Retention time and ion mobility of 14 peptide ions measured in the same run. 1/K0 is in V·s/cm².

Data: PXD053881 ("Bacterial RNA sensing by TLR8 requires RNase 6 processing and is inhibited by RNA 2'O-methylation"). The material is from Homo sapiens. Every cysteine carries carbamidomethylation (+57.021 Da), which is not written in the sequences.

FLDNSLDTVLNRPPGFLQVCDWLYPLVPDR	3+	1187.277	95.1	1.079
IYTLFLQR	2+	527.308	65.0	0.876
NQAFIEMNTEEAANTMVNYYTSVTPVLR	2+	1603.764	89.7	1.489
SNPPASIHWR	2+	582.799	22.6	0.910
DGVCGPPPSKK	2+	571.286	6.1	0.876
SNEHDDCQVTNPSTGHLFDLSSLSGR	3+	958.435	65.6	0.972
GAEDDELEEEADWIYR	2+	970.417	75.3	1.120
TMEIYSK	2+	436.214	15.9	0.788
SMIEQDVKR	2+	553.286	10.5	0.864
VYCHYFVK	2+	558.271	19.5	0.892
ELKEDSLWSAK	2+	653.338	34.5	0.933
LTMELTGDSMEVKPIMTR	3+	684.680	68.1	0.971
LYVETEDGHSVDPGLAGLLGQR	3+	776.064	73.3	0.921
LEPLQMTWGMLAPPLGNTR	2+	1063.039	89.8	1.226